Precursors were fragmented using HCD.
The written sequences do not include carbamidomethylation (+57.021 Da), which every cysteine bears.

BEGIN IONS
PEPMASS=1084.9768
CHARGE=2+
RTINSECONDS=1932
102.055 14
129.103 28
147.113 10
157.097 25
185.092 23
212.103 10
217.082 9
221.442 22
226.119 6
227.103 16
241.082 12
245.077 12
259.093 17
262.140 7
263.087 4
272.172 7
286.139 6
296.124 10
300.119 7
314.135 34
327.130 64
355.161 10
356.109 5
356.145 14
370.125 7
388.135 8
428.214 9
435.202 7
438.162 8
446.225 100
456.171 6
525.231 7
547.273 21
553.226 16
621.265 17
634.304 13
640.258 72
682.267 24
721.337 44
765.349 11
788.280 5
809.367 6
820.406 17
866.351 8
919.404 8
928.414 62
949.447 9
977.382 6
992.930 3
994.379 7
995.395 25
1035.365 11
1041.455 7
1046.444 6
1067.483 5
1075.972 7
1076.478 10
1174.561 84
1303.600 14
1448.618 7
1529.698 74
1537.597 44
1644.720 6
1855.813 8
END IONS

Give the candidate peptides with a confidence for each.
SPEPNDPEEPQEVSSTPSDK (prob. 99%)

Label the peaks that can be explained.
{"147.11": "y1", "262.14": "y2", "446.23": "y4", "547.27": "y5", "634.30": "y6", "721.34": "y7", "820.41": "y8", "949.45": "y9", "1174.56": "y11", "1303.60": "y12", "1529.70": "y14", "765.35": "y14^2+", "1644.72": "y15", "1855.81": "y17", "928.41": "y17^2+", "992.93": "y18^2+", "1041.46": "y19^2+", "185.09": "b2", "314.14": "b3", "525.23": "b5", "640.26": "b6", "866.35": "b8", "995.40": "b9", "1448.62": "b13", "129.10": "y1-18", "428.21": "y4-18", "919.40": "y17-18^2+", "296.12": "b3-18", "977.38": "b9-18", "157.10": "a2", "286.14": "a3", "1075.97": "precursor-18^2+", "212.10": "int PN", "226.12": "int PQ", "227.10": "int PE", "241.08": "int EE-18", "259.09": "int EE", "300.12": "int PSD", "327.13": "int PND", "355.16": "int EPQ", "356.15": "int PEE", "456.17": "int EPND", "553.23": "int PEPND", "682.27": "int PNDPEE", "102.06": "imm(E)", "1076.48": "precursor-18^2+ M+1"}

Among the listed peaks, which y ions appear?
y1, y2, y4, y5, y6, y7, y8, y9, y11, y12, y14, y15, y17, y18 and y19.